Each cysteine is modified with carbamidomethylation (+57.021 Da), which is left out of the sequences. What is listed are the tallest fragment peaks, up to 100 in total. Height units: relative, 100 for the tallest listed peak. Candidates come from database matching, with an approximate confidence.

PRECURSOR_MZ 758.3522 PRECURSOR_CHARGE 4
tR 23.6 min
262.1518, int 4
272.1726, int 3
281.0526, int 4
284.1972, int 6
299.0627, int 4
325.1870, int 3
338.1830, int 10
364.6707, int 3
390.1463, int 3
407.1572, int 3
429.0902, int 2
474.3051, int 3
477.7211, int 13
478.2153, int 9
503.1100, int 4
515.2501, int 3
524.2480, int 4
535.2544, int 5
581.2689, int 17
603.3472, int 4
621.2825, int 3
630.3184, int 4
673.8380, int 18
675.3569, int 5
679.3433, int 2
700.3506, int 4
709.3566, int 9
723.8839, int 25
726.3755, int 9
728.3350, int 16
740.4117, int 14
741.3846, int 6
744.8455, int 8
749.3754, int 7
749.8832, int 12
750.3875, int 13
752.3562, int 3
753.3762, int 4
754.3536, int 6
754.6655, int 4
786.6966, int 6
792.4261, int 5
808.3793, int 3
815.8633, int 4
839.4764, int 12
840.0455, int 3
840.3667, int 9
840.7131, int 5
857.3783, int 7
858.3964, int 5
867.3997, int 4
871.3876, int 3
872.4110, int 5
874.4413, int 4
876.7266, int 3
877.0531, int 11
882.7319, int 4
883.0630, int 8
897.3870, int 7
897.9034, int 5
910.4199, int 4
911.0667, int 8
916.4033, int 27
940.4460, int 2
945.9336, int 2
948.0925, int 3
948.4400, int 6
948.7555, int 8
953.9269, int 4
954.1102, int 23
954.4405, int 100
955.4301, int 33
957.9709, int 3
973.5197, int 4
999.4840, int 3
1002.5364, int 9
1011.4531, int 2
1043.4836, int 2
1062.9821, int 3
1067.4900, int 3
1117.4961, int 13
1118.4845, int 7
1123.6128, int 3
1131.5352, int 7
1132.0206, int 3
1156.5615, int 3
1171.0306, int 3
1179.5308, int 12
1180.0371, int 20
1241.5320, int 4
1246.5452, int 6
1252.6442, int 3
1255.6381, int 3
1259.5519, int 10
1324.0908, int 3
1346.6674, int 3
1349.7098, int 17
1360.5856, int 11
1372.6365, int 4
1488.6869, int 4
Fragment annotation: y2 +YR = 338.1830, y4 +GE = 524.2480, y5 +G = 581.2689, y6 +F = 728.3350, y6²⁺ = 364.6707, y7 +E = 857.3783, y8 +P = 954.4405, y8²⁺ = 477.7211, y9 +Y = 1117.4961, y10 +E = 1246.5452, y11 +N = 1360.5856, y12 +K = 1488.6869, y12²⁺ = 744.8455, y18³⁺ = 754.3536, y19²⁺ +P = 1179.5308, y19³⁺ = 786.6966, y20²⁺ +C = 1259.5519, y20³⁺ = 840.0455, y21³⁺ +Q = 882.7319, y22³⁺ +T = 916.4033, y23³⁺ +I = 954.1102, b3 +AVI = 284.1972, b9 = 1067.4900, y7-NH3 = 840.3667, y19-NH3²⁺ = 1171.0306, b16-H2O²⁺ = 948.4400, internal TQC = 390.1463, internal NEY = 407.1572, internal KNEY = 535.2544, y21³⁺ isotope = 883.0630, y19²⁺ isotope = 1180.0371
Likeliest peptide: AVITQCPHCFNTIKNEYPEFGGEYR
Match confidence: near certain
Modified residues: only the fixed ones; Chemical formula: C134H196N36O41S2; Calculated monoisotopic mass: 3029.3800 Da; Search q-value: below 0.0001; From protein: Iron-sulfur cluster binding protein (MXAN_0286, Q1DFK7); Protein positions: 520-544; Observed mass: 3029.380 Da

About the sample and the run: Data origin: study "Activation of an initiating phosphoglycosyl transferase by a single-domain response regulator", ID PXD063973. Sample origin: Myxococcus xanthus DK 1622. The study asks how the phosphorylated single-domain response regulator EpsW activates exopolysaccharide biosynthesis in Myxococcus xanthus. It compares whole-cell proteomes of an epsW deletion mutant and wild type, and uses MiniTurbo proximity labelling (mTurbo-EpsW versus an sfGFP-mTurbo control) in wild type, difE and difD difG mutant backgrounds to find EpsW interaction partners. Sample conditions: strain: DK1622 background; material: cells. Proteolysis: trypsin. Instrument = Orbitrap Exploris 480; fragmentation = HCD.